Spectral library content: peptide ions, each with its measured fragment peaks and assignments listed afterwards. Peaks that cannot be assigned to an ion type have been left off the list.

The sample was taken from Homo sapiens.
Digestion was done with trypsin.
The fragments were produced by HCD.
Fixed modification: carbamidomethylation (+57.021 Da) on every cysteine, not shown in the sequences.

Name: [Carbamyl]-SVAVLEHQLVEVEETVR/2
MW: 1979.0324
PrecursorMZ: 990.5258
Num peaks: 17
175.119 15 y1
212.103 32 b2-H2O
230.114 25 b2
259.093 13 internal EE
301.151 100 b3
358.213 55 y3-NH3
400.220 50 b4
487.256 61 y4-NH3
504.280 18 y4
669.856 12 y11(2+)
861.430 19 y7
960.497 29 y8
1073.584 40 y9
1201.645 40 y10
1338.702 46 y11
1467.738 27 y12
1580.830 28 y13
Probability correct: 99%

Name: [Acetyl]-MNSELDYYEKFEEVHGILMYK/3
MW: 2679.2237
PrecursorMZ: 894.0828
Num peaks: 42
102.055 12 immonium E
104.053 43 immonium M
110.072 44 immonium H
120.081 12 immonium F
129.102 74 y1-H2O
130.086 34 y1-NH3
136.076 100 immonium Y
146.064 60 a1
147.113 43 y1
171.112 8 internal GI
174.058 70 b1
174.086 7 internal NS-CO
184.072 35 internal NS-H2O
195.088 13 internal HG
199.071 11 internal SE-H2O
202.082 20 internal NS
217.083 21 internal SE
251.102 11 internal DY-CO
279.098 22 internal DY
284.195 9 internal GIL
288.101 49 b2
292.165 6 y2-H2O
293.112 10 internal YE
299.138 7 internal YY-CO
308.172 8 internal HGI
310.176 50 y2
313.114 22 internal NSE-H2O
327.134 9 internal YY
331.124 12 internal NSE
347.138 7 a3
357.123 41 b3-H2O
375.134 10 b3
392.183 6 internal LDY
421.258 9 internal HGIL
441.218 30 y3
486.164 24 b4-H2O
554.300 25 y4
724.404 34 y6
861.463 27 y7
960.539 6 y8
1071.569 7 y9-H2O
1365.678 7 y11
Probability correct: 99%